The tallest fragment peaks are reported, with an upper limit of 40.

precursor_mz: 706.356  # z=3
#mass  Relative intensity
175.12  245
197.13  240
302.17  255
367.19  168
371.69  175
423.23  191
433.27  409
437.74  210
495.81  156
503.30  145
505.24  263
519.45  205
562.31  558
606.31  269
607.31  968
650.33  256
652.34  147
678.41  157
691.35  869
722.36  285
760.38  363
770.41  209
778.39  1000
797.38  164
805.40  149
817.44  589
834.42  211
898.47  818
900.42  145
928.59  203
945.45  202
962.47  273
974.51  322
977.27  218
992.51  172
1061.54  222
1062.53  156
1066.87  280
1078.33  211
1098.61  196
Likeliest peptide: [+304.2071]-QEESITVQTM[+15.9949]M[+15.9949]NTLR (near certain, 99%)
Modifications: a TMTpro tag on the N-terminus, oxidation on M10 and oxidation on M11
Theoretical neutral mass: 2116.0465 Da
Explained intensity: 44%
Bond coverage: 9 of 14
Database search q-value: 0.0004
Neutral mass: 2116.046 Da
Stretches of unproven order: I5-T6, V7-T9, N12-L14
Assigned peaks: [(175.12, "y1"), (302.17, "int(SIT)"), (433.27, "b1"), (503.30, "y4"), (505.24, "y8-NH3++"), (562.31, "b2"), (650.33, "y5"), (691.35, "b3"), (760.38, "b4-H2O"), (778.39, "b4"), (797.38, "y6"), (834.42, "y7-CH4SO"), (974.51, "b6-H2O"), (992.51, "b6"), (1061.54, "y9-CH4SO")]

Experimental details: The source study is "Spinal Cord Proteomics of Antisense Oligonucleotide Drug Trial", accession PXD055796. This sample is of Homo sapiens origin. Conditions of this sample: run type: fraction series; material: spinal cord tissue; extract: high-pH reversed-phase peptide fraction; fraction: 60. Digestion protease: trypsin. Fragmentation was carried out by HCD, with Orbitrap Astral as the instrument.